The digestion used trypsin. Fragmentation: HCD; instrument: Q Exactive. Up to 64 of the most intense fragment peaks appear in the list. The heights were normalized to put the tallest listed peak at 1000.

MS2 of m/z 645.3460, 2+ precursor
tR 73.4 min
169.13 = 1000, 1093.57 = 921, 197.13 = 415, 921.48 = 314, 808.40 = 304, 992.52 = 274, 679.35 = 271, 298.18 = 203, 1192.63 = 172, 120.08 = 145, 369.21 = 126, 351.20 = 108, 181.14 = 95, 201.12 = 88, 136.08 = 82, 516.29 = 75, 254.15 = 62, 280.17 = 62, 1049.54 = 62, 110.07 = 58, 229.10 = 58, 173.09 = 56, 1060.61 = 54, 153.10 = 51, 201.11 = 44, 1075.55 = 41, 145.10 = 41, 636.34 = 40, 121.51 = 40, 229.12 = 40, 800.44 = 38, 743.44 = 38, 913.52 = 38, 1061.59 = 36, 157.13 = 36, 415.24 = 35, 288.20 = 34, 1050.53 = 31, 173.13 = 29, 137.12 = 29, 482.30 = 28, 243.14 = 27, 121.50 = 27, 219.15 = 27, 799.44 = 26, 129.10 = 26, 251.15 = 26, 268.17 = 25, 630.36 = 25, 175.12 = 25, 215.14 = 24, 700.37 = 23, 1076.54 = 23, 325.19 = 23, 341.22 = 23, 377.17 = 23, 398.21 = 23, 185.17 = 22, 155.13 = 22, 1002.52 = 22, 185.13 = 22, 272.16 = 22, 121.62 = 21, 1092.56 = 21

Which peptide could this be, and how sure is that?
1) ISPALEDFVYK[Label:13C(6)15N(2)]	secure, 99%

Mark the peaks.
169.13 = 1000 ?, 1093.57 = 921 ?, 197.13 = 415 ?, 921.48 = 314 y7, 808.40 = 304 y6, 992.52 = 274 y8, 679.35 = 271 y5, 298.18 = 203 b3, 1192.63 = 172 ?, 120.08 = 145 imm(F), 369.21 = 126 b4, 351.20 = 108 b4-H2O, 181.14 = 95 ?, 201.12 = 88 b2, 136.08 = 82 imm(Y), 516.29 = 75 ?, 254.15 = 62 ?, 280.17 = 62 b3-H2O, 1049.54 = 62 ?, 110.07 = 58 ?, 229.10 = 58 ?, 173.09 = 56 ?, 1060.61 = 54 ?, 153.10 = 51 ?, 201.11 = 44 ?, 1075.55 = 41 ?, 145.10 = 41 ?, 636.34 = 40 precursor-H2O++, 121.51 = 40 ?, 229.12 = 40 ?, 800.44 = 38 ?, 743.44 = 38 ?, 913.52 = 38 ?, 1061.59 = 36 ?, 157.13 = 36 ?, 415.24 = 35 ?, 288.20 = 34 ?, 1050.53 = 31 ?, 173.13 = 29 a2, 137.12 = 29 y1-H2O, 482.30 = 28 b5, 243.14 = 27 ?, 121.50 = 27 ?, 219.15 = 27 ?, 799.44 = 26 ?, 129.10 = 26 ?, 251.15 = 26 ?, 268.17 = 25 ?, 630.36 = 25 ?, 175.12 = 25 ?, 215.14 = 24 ?, 700.37 = 23 ?, 1076.54 = 23 ?, 325.19 = 23 ?, 341.22 = 23 a4, 377.17 = 23 ?, 398.21 = 23 ?, 185.17 = 22 ?, 155.13 = 22 y1, 1002.52 = 22 ?, 185.13 = 22 ?, 272.16 = 22 ?, 121.62 = 21 ?, 1092.56 = 21 ?

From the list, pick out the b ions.
b2, b3, b4 and b5.

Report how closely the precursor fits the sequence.
The error is -1.6 ppm, given a calculated m/z of 645.3470.